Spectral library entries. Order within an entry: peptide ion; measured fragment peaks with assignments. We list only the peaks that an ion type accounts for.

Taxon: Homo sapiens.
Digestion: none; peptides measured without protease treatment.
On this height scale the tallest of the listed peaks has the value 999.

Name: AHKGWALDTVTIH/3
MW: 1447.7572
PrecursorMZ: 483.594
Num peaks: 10
110.07 510 immonium H
156.08 999 y1
209.10 119 b2
326.17 846 b6 2+
337.20 76 b3
370.21 64 y3
798.43 54 y7
851.45 61 y8-H2O
869.46 160 y8
1180.62 936 b11
Chance of being right: 99%

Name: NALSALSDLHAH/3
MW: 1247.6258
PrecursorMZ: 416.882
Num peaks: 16
110.07 638 immonium H
156.08 263 y1
158.09 773 a2
186.09 321 b2
227.11 129 y2
254.15 221 ALS-H2O internal
272.16 128 ALS internal
282.15 92 b3-NH3
299.17 147 b3
322.19 116 LHA internal
364.17 200 y3
396.70 222 y7 2+
477.26 141 y4
592.28 217 y5
679.32 999 y6
792.40 212 y7
Chance of being right: 99%

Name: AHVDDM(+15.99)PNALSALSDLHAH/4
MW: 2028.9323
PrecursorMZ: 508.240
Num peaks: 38
110.07 393 immonium H
131.08 181 SA-CO internal
156.08 236 y1
157.13 205 AL-CO internal
159.08 172 SA internal
181.11 120 a2
183.11 72 LS-H2O internal
185.13 109 AL internal
201.12 127 LS internal
209.10 788 b2
212.10 341 b4 2+
227.11 173 y2
237.13 76 HV internal
239.13 127 y4 2+
254.15 164 ALS-H2O internal
272.16 117 ALS internal
283.14 224 PNA internal
308.17 171 b3
322.19 79 LHA internal
340.16 91 y6 2+
343.13 115 b6 2+
364.17 243 y3
366.18 71 DLH internal
423.20 128 b4
453.21 128 SDLH internal
467.19 73 HVDD internal
475.74 96 y9 2+
477.26 315 y4
484.20 170 b9 2+
538.23 799 b5
592.28 166 y5
621.26 179 b6-CH4SO
679.32 999 y6
685.26 796 b6
792.40 613 y7
863.43 204 y8
950.47 216 y9
967.39 82 b9
Chance of being right: 99%